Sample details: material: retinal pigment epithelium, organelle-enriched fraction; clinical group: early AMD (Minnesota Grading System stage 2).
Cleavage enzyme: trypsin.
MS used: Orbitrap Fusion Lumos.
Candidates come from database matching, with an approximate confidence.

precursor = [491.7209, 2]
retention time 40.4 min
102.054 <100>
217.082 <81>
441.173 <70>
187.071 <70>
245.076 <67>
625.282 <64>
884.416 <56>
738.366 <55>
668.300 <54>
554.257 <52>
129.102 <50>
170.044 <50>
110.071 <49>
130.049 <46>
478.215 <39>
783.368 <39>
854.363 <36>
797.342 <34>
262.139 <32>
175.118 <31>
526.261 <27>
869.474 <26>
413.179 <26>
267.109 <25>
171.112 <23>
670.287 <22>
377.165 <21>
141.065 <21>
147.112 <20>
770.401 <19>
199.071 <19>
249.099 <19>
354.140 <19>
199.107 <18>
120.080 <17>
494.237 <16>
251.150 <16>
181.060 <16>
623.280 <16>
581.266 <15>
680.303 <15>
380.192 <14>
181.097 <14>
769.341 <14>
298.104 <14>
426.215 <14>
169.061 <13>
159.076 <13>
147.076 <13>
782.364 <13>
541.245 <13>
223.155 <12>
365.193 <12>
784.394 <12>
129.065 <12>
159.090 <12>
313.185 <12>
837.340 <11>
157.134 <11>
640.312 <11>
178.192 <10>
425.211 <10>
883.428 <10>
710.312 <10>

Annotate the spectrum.
147.112 is y1, 262.139 is y2, 377.165 is y3, 478.215 is y4, 625.282 is y5, 738.366 is y6, 245.076 is b2, 129.102 is y1-H2O, 217.082 is a2, 102.054 is imm. E, 120.080 is imm. F

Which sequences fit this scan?
1. DELFTDDK (0.99)

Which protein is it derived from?
Carnitine O-palmitoyltransferase 2, mitochondrial (CPT2, P23786), residues 232 to 239.

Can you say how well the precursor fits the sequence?
Calculation gives m/z 491.7218, hence an error of -1.9 ppm.

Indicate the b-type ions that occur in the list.
b2.